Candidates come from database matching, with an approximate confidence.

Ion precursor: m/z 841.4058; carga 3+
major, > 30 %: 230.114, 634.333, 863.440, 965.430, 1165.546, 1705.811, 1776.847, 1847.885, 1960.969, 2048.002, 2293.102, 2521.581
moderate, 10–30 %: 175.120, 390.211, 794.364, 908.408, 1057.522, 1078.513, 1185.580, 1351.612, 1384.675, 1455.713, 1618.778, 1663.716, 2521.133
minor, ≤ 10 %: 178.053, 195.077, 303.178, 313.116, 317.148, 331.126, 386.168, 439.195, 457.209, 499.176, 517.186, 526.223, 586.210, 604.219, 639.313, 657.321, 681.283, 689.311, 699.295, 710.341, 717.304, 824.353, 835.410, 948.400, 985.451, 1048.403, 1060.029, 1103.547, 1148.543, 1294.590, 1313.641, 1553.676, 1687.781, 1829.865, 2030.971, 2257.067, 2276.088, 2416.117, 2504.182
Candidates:
  TQSSASLAASYAAQQH[Carbamidomethyl]PQAAASYR - 90%
Mods: carbamidomethylation on H16; Error: +0.4 ppm; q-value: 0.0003; Protein's organism: Homo sapiens; Measured neutral mass: 2521.196 Da; Order taken from the database: T1-Q2, P17-Y23
Explained peaks: 175.120 y1, 863.440 y8, 1057.522 y9, 1185.580 y10, 1313.641 y11, 657.321 y11++, 1384.675 y12, 1455.713 y13, 1618.778 y14, 1705.811 y15, 1776.847 y16, 1847.885 y17, 1960.969 y18, 2048.002 y19, 1060.029 y20++, 1103.547 y21++, 2293.102 y22, 230.114 b2, 317.148 b3, 1829.865 y17-H2O, 2030.971 y19-NH3, 2276.088 y22-NH3, 386.168 b4-H2O, 457.209 b5-H2O, 1165.546 b23-H2O++, 835.410 precursor-H2O+++

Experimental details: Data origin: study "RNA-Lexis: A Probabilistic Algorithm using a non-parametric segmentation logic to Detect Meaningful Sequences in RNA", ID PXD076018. Taxonomy: Homo sapiens. Digested with trypsin. The data come from Orbitrap Exploris 480. These are deconvoluted peaks, so an ion of higher charge, the precursor included, can appear at its 1+ m/z.